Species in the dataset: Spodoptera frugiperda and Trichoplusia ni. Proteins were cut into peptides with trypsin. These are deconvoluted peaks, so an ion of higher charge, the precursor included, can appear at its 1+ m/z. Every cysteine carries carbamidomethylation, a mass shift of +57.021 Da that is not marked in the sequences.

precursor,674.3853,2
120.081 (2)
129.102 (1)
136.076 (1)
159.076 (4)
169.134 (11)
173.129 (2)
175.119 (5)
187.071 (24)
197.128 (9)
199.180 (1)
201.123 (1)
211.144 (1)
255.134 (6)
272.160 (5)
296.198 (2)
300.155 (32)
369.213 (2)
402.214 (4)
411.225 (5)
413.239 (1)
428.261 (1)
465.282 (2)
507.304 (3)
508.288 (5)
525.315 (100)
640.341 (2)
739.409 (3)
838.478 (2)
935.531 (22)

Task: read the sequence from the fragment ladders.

Precursor m/z 674.3853 at 2+ works out to 1346.756 Da neutral mass.

y ions read from the C-terminal end; the starting point is water plus a proton (19.018):
y1 175.119: +156.101 = R
y 428.261: +253.142 = maybe P + R; order not shown
y 525.315: +97.054 = P
y 640.341: +115.026 = D
y 739.409: +99.068 = V
y 838.478: +99.069 = V
y 935.531: +97.053 = P
Intact peptide (MH+) less the final y ion: 412.23 = a gap (residues unknown)

The b-ion series, read from the N-terminus, with a start of 1.007 (one proton):
b 187.071: +186.064 = maybe W, or A + D, or E + G; order not shown
b 300.155: +113.084 = L/I
b 413.239: +113.084 = L/I

Combined: [186.064 Da]LLPVVDP[253.142 Da]R. These steps give only the mass of each gap. Any L could be I.

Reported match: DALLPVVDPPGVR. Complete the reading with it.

- DA: calculated 186.064, observed 186.064
- PGV: calculated 253.143, observed 253.142
Its calculated mass is 1346.756 Da, and the precursor gives 1346.756.

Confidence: near certain
Peaks accounted for: 159.08 [a2], 169.13 [internal PV-CO], 175.12 [y1], 187.07 [b2], 197.13 [internal PV], 211.14 [internal LP], 272.16 [a3], 296.20 [internal PVV], 300.16 [b3], 411.23 [y8-NH3^2+], 413.24 [b4], 428.26 [y4], 508.29 [y5-NH3], 525.32 [y5], 640.34 [y6], 739.41 [y7], 838.48 [y8], 935.53 [y9]